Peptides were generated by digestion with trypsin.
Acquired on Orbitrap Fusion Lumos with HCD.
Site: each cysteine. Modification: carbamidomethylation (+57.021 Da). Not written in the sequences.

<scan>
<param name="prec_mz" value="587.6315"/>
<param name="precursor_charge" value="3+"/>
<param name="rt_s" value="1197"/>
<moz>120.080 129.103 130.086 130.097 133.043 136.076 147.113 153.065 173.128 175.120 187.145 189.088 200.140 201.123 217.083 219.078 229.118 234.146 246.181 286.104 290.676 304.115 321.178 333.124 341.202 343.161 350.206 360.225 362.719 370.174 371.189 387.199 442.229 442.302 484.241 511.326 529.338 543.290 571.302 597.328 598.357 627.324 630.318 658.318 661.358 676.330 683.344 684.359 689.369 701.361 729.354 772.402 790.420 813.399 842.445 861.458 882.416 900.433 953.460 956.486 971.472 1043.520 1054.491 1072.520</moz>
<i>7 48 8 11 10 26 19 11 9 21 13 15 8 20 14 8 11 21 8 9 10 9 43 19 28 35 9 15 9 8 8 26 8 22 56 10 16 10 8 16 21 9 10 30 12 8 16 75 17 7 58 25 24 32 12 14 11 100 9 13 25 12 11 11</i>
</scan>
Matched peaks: y1-H2O = 129.103; y1-NH3 = 130.086; C(cam) immonium = 133.043; Y immonium = 136.076; y1 = 147.113; internal VT-CO = 173.128; internal SE-CO = 189.088; internal VT = 201.123; internal SE = 217.083; y2 = 234.146; internal SES-H2O = 286.104; internal SES = 304.115; y3 = 321.178; internal CTA = 333.124; b7-NH3++ = 387.199; b4 = 442.302; y4 = 484.241; b5-H2O = 511.326; b5 = 529.338; y5 = 597.328; b12-H2O++ = 630.318; y6 = 684.359; b6 = 689.369; b7-H2O = 772.402; b7 = 790.420; y7 = 813.399; b8 = 861.458; y8-H2O = 882.416; y8 = 900.433; y9-H2O = 953.460; y9 = 971.472; y10 = 1072.520
Rank 1: KVTISCTASESLYSSK (confident, 99%)
Elemental formula: C74H125N19O28S | Precursor error: +3.7 ppm | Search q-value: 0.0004 | Observed mass: 1759.873 Da